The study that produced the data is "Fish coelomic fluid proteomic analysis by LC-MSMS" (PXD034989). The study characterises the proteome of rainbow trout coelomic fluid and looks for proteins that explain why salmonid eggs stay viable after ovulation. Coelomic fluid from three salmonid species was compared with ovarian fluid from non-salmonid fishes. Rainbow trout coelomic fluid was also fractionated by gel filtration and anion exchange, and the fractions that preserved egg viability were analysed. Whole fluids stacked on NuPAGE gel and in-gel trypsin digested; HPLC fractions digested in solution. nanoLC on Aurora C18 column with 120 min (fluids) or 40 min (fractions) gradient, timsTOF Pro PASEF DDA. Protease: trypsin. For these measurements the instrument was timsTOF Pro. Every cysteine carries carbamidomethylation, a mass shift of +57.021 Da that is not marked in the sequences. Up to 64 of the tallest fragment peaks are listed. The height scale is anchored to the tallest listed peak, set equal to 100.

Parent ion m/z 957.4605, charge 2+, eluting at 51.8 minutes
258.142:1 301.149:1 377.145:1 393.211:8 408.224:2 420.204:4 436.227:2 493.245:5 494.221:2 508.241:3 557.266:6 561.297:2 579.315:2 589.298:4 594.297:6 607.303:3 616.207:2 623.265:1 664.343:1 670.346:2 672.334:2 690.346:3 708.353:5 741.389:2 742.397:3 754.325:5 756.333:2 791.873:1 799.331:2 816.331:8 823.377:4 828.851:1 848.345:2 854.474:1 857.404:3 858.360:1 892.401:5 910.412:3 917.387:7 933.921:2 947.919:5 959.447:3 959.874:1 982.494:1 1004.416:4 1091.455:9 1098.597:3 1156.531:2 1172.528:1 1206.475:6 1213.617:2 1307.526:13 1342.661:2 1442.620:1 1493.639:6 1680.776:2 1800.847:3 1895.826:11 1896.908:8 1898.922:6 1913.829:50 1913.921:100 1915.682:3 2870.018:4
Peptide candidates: {"ISNQEEDPFIAIHADSK": "high, 90%"}
Molecular formula: C83H128N22O30
Precursor error: -5.3 ppm
Share of listed intensity explained: 41%
Measured neutral mass: 1912.906 Da
Order taken from the database: N3-E5, P8-F9, A14-D15, S16-K17
Matched peaks:
  420.204 y4
  557.266 y5
  607.303 y11++
  670.346 y6
  741.389 y7
  791.873 y14-NH3++
  816.331 b7
  854.474 y8
  857.404 y15++
  892.401 y16-NH3++
  1098.597 y10
  1156.531 b10-NH3
  1213.617 y11
  1342.661 y12
  1680.776 b15
  1800.847 y16
  1913.921 precursor
Likely also present: LSGYSVTDSSYCTGFNR (2+), giving b3 258.142, y3 436.227, b5 508.241, y5 594.297, b7 708.353, y6 754.325, b8 823.377, b9 910.412, y7 917.387, y8 1004.416, y9 1091.455, y10 1206.475, y11 1307.526